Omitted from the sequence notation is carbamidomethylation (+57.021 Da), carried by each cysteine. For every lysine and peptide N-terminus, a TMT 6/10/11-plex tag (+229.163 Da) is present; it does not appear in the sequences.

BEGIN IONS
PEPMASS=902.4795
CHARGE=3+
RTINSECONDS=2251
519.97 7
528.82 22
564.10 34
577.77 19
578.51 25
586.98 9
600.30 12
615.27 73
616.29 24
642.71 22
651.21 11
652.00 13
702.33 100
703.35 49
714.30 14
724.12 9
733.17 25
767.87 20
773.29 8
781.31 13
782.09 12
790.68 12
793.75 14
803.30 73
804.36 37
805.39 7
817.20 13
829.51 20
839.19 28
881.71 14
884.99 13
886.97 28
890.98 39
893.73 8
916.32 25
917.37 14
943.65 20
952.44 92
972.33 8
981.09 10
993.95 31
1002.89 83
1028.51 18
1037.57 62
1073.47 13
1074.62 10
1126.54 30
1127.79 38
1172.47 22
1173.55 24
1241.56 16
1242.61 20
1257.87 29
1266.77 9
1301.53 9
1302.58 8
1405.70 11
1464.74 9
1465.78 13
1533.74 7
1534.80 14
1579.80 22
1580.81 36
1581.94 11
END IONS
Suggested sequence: VSLANSNGTVEYDPLLTSPETLR
P(correct): 99%
Molecular formula: C115[13C]4H194N29[15N]O41 | Explained intensity: 53% | Source protein: Copper-transporting ATPase 1 (ATP7A, Q04656) | Residues: 410-432 | Measured neutral mass: 2704.417 Da | Order taken from the database: V1-A4, S6-G8, P14-L15, P19-R23
Marked peaks: 615.27 (y5), 702.33 (y6 +S), 803.30 (y7 +T), 916.32 (y8 +L), 1126.54 (y10 +PL), 1241.56 (y11 +D), 1533.74 (y13 +EY), 767.87 (y13²⁺), 817.20 (y14²⁺ +V), 600.30 (b4), 714.30 (b5 +N), 972.33 (b8 +SNG), 1073.47 (b9 +T), 1172.47 (b10 +V), 1301.53 (b11 +E), 651.21 (b11²⁺), 1464.74 (b12 +Y), 1579.80 (b13 +D), 952.44 (b16²⁺ +PLL), 1002.89 (b17²⁺ +T), 781.31 (b13-H2O²⁺), 773.29 (a6), 616.29 (y5 M+1), 703.35 (y6 M+1), 804.36 (y7 M+1), 917.37 (y8 M+1), 1074.62 (b9 M+1), 1302.58 (b11 M+1)

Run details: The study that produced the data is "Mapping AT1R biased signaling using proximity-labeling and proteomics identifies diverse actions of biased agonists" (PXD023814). Species: Homo sapiens. The sample: material: cells (streptavidin-enriched proximity-labeled proteins); genotype: doxycycline-inducible AT1R-APEX overexpression; extract: biotin-streptavidin enrichment; method: TMT multiplexed labeling, Orbitrap. Proteins were digested with trypsin. Note that fragmentation was by CID. Fragments were measured at unit resolution, so match them within 0.5 m/z.